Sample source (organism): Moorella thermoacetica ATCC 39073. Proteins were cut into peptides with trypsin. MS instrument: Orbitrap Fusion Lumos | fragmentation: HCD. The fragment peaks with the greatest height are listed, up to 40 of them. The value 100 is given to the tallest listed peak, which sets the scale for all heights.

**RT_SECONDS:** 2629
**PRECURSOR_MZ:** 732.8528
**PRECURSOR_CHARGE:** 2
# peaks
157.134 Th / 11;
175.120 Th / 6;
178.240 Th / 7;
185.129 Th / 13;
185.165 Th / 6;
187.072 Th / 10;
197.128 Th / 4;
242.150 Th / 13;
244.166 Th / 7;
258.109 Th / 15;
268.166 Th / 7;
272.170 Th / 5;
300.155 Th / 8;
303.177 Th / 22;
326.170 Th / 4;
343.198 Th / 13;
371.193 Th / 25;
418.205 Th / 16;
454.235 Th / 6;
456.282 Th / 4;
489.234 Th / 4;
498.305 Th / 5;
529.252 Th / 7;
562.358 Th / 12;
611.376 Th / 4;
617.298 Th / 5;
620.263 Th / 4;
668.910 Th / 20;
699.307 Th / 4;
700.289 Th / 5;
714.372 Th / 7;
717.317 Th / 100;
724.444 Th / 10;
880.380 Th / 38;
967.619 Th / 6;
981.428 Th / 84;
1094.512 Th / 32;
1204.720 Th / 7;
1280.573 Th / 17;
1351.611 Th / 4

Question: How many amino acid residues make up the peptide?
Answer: Length: 14 residues.

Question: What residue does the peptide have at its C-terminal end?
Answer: The residue is arginine (R).

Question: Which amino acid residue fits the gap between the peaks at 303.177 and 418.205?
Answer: Gap: 115.028 | Match: aspartate (D) | Residue mass: 115.027

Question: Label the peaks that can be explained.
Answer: y1 +R at 175.120, y3 +AG at 303.177, y4 +D at 418.205, y6 +SD at 620.263, y7 +P at 717.317, y8 +Y at 880.380, y9 +T at 981.428, y10 +I at 1094.512, y12 +GE at 1280.573, y13 +A at 1351.611, b2 +LA at 185.129, b3 +G at 242.150, b4 +E at 371.193, y7-H2O at 699.307, y7-NH3 at 700.289, a2 at 157.134, a4 at 343.198, internal GE at 187.072, internal AGE at 258.109, internal GEI at 300.155

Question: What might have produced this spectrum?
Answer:
#1 LAGEITYPSDDAGR	0.99

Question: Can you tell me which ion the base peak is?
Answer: The ion y7 gives the peak at m/z 717.317; it corresponds to the last 7 residues (PSDDAGR), charge 1+.

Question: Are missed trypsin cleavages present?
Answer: Zero missed sites.

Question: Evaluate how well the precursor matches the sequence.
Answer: Error in ppm: +1.2 (calculated m/z 732.8519).

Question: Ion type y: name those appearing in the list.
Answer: y1, y3, y4, y6, y7, y8, y9, y10, y12 and y13.